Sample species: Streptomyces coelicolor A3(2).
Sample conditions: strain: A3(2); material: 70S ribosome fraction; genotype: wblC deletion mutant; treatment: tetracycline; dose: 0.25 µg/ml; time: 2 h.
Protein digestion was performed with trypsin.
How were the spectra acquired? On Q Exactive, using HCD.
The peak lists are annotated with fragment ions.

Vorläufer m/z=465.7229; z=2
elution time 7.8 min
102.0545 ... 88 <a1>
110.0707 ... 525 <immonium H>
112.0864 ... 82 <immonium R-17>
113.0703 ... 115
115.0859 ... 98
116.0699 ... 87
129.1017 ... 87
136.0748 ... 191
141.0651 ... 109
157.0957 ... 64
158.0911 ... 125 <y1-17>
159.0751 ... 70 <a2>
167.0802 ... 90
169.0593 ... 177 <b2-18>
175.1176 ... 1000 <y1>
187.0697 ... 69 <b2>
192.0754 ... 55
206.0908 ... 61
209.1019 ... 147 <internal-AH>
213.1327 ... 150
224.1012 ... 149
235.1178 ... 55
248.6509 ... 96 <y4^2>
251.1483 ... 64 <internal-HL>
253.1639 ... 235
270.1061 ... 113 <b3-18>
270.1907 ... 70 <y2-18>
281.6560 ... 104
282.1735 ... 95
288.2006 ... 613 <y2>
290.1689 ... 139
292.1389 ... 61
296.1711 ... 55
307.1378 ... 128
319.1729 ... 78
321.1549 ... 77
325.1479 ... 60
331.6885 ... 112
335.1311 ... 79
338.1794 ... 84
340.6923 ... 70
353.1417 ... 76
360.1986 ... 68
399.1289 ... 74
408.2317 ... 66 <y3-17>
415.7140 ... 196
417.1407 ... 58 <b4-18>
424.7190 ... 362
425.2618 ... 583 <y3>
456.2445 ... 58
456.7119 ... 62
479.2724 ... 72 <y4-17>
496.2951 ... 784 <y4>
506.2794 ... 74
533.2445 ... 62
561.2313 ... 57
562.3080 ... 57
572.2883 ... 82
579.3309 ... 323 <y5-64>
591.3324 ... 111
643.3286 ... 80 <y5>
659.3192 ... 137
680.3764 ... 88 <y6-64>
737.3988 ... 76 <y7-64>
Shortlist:
#1 EGTM(ox)AHLR - confident, 99%
Mods: oxidation on M4; Molecular formula: C37H63N13O13S; Calculated monoisotopic mass: 929.4389 Da; Intensity explained: 56%; Backbone bonds with an ion: 6 of 7; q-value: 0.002; Source protein: Large ribosomal subunit protein uL2 (rplB, Q9L0D7); Neutral mass: 929.431 Da; Order taken from the database: E1-G2